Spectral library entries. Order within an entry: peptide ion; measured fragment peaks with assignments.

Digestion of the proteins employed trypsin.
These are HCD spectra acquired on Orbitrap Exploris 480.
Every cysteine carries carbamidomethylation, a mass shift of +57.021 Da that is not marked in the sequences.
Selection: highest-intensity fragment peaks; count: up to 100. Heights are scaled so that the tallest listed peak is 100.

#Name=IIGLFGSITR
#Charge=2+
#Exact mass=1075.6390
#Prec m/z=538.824
#,Peak m/z,int [%],assignment
1,110.071,3,
2,120.080,22,F immonium
3,124.038,1,
4,129.101,5,
5,130.085,2,
6,136.075,3,
7,143.117,4,internal IG-CO
8,147.112,3,
9,157.133,10,
10,158.091,1,y1-NH3
11,169.132,1,
12,171.112,4,internal IG
13,173.127,1,internal SI-CO
14,175.118,11,y1
15,181.095,1,
16,183.148,1,
17,185.091,3,
18,185.127,4,
19,187.144,3,internal IT-CO
20,197.127,1,internal IT-H2O
21,199.106,2,
22,199.179,53,a2
23,201.121,1,internal SI
24,213.086,3,
25,215.137,2,internal IT
26,227.174,13,b2
27,233.164,2,
28,240.132,1,internal GSI-H2O
29,249.123,3,
30,258.142,1,internal GSI
31,259.138,3,y2-NH3
32,272.134,1,
33,276.163,2,y2
34,277.117,5,
35,284.155,1,
36,284.195,22,b3
37,289.160,2,
38,292.129,2,internal FGS
39,294.181,1,
40,318.179,2,internal GLF
41,332.194,1,
42,339.162,2,
43,369.285,3,
44,372.223,1,y3-NH3
45,387.201,1,
46,390.200,1,
47,402.244,4,
48,431.259,1,
49,444.222,1,
50,462.234,2,
51,476.278,2,y4
52,481.726,3,
53,489.274,1,
54,501.312,4,
55,516.277,1,y5-NH3
56,533.201,1,
57,533.301,20,y5
58,549.312,4,
59,557.310,1,
60,576.302,1,
61,614.395,4,
62,615.398,7,
63,663.341,2,y6-NH3
64,664.359,1,
65,680.368,39,y6
66,743.436,3,
67,744.445,4,
68,749.366,3,
69,750.367,9,
70,765.291,1,
71,793.458,7,y7
72,815.437,1,
73,832.461,3,y8-H2O
74,833.450,3,y8-NH3
75,850.472,100,y8
76,864.396,1,
77,865.399,6,
78,890.507,2,
79,891.509,10,
80,962.449,4,
81,963.566,12,
//
ID confidence: 0.99